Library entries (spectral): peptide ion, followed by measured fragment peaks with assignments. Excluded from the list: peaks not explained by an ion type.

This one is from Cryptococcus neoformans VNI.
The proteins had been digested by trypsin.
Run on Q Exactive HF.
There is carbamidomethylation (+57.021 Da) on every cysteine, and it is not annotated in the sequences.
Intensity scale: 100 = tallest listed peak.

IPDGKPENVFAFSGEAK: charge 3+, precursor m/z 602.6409
m=60.045 i=3 = imm. S, m=70.066 i=36 = imm. P, m=72.081 i=26 = imm. V, m=84.045 i=2 = imm. E-H2O, m=84.081 i=3 = imm. K-NH3
m=86.097 i=100 = imm. L/I, m=87.056 i=2 = imm. N, m=102.055 i=4 = imm. E, m=120.081 i=20 = imm. F, m=129.102 i=13 = y1-H2O
m=130.086 i=3 = y1-NH3, m=147.113 i=10 = y1, m=183.149 i=8 = a2, m=185.092 i=2 = internal PD-CO, m=186.123 i=4 = internal GK
m=191.118 i=2 = internal FA-CO, m=199.107 i=3 = internal PE-CO, m=201.123 i=6 = y2-NH3, m=211.144 i=7 = b2, m=213.087 i=2 = internal PD
m=218.150 i=8 = y2, m=219.112 i=2 = internal FA, m=227.102 i=7 = internal PE, m=301.151 i=2 = internal DGK, m=326.171 i=2 = b3
m=398.204 i=5 = internal PDGK, m=404.212 i=2 = y4, m=491.242 i=4 = y5, m=564.944 i=15 = y16+++, m=638.314 i=7 = y6
m=709.351 i=7 = y7, m=798.388 i=3 = y15++, m=846.914 i=2 = y16++, m=856.416 i=3 = y8
Chance of being right: 0.99

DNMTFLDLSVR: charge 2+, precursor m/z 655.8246
m=72.081 i=22 = imm. V, m=74.061 i=6 = imm. T, m=86.097 i=58 = imm. L/I, m=88.040 i=10 = a1, m=104.053 i=20 = imm. M
m=120.081 i=41 = imm. F, m=173.128 i=9 = internal LS-CO, m=175.119 i=12 = y1, m=201.123 i=5 = internal LS, m=202.082 i=6 = a2
m=205.100 i=5 = internal MT-CO, m=212.066 i=7 = b2-H2O, m=213.050 i=8 = b2-NH3, m=230.077 i=100 = b2, m=233.095 i=5 = internal MT
m=274.187 i=5 = y2, m=333.122 i=6 = a3, m=344.091 i=7 = b3-NH3, m=361.117 i=19 = b3, m=361.220 i=14 = y3
m=444.155 i=14 = b4-H2O, m=445.136 i=8 = b4-NH3, m=462.166 i=11 = b4, m=474.303 i=16 = y4, m=589.330 i=29 = y5
m=591.224 i=4 = b5-H2O, m=702.414 i=30 = y6, m=849.483 i=19 = y7, m=950.529 i=6 = y8
Chance of being right: 0.99

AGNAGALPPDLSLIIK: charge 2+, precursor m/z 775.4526
m=60.045 i=6 = imm. S, m=70.066 i=15 = imm. P, m=86.097 i=84 = imm. L/I, m=87.056 i=8 = imm. N, m=101.071 i=16 = a2
m=129.102 i=9 = y1-H2O, m=147.113 i=14 = y1, m=157.134 i=6 = internal AL-CO, m=185.128 i=6 = internal AL, m=199.181 i=11 = internal LI-CO
m=215.114 i=4 = a3, m=227.175 i=10 = internal LI, m=242.150 i=10 = internal GAL, m=243.109 i=31 = b3, m=260.197 i=6 = y2
m=286.151 i=14 = a4, m=313.186 i=5 = internal AGAL, m=314.146 i=28 = b4, m=354.140 i=28 = b5-NH3, m=371.166 i=10 = b5
m=425.177 i=60 = b6-NH3, m=442.204 i=26 = b6, m=527.293 i=13 = a7, m=537.278 i=10 = b7-H2O, m=538.261 i=100 = b7-NH3
m=555.286 i=30 = b7, m=652.347 i=11 = b8, m=995.614 i=20 = y9
Chance of being right: 0.99

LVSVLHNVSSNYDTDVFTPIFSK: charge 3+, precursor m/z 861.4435
m=60.045 i=4 = imm. S, m=70.066 i=7 = imm. P, m=72.081 i=72 = imm. V, m=74.060 i=6 = y1++, m=86.097 i=62 = imm. L/I
m=87.056 i=16 = imm. N, m=120.081 i=13 = imm. F, m=129.102 i=11 = y1-H2O, m=130.086 i=5 = y1-NH3, m=136.076 i=76 = imm. Y
m=147.113 i=13 = y1, m=183.149 i=4 = internal PI-CO, m=185.165 i=100 = a2, m=187.108 i=9 = internal VS, m=202.082 i=8 = internal SN
m=211.144 i=7 = internal PI, m=213.160 i=61 = b2, m=217.082 i=12 = internal DT, m=234.145 i=33 = y2, m=250.119 i=9 = internal NY-CO
m=278.113 i=6 = internal NY, m=279.097 i=9 = internal YD, m=298.138 i=4 = internal TDV-H2O, m=300.191 i=7 = b3, m=314.097 i=4 = internal DTD-H2O
m=316.149 i=5 = internal TDV, m=332.109 i=13 = internal DTD, m=358.212 i=6 = internal PIF, m=381.212 i=42 = y3, m=381.249 i=7 = b4-H2O
m=393.140 i=8 = internal NYD, m=399.261 i=4 = b4, m=431.176 i=6 = internal DTDV, m=480.171 i=8 = internal SNYD, m=494.296 i=4 = y4
m=495.171 i=10 = internal YDTD, m=575.814 i=6 = b11++, m=591.349 i=89 = y5, m=657.346 i=8 = b12++, m=692.397 i=45 = y6
m=813.890 i=4 = b15-H2O++, m=839.464 i=41 = y7
Chance of being right: 0.99